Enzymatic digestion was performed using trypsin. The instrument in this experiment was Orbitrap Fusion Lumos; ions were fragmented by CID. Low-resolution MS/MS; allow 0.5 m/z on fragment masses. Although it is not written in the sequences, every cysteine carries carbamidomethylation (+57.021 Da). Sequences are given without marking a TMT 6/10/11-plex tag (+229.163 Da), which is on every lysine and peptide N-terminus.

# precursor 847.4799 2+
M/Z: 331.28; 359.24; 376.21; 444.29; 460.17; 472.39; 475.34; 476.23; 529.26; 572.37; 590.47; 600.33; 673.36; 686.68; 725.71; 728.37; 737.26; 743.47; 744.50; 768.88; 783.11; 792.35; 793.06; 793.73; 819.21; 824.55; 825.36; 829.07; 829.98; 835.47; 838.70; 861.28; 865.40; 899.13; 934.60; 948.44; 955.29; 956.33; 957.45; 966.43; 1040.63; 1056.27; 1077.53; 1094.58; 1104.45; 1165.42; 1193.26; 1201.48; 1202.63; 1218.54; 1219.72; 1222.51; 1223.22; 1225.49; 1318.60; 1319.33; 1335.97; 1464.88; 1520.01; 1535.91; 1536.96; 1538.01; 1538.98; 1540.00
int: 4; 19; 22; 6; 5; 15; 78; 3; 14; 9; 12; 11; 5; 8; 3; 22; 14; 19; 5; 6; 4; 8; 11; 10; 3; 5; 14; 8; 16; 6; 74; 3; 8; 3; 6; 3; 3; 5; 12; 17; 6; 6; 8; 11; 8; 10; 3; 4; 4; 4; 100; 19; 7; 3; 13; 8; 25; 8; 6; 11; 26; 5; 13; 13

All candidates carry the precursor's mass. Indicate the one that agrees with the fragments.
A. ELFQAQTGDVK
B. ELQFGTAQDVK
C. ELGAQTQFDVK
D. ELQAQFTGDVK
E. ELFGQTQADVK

ELGAQTQFDVK, labeled C. Matched b and y fragment ions: 10 for A, 12 for B, 20 for C, 12 for D and 10 for E.

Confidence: 99%
Interpreted peaks:
  331.28 a1
  359.24 b1
  376.21 y1
  444.29 a2
  472.39 b2
  475.34 y2
  476.23 y2 isotope
  529.26 b3
  572.37 a4 or y3-H2O
  590.47 y3
  600.33 b4
  728.37 b5
  737.26 y4
  838.70 parent-H2O++
  865.40 y5
  948.44 y6-H2O
  957.45 b7
  966.43 y6
  1077.53 y7-NH3
  1094.58 y7
  1104.45 b8
  1165.42 y8
  1201.48 b9-H2O
  1202.63 b9-NH3
  1219.72 b9
  1222.51 y9
  1318.60 b10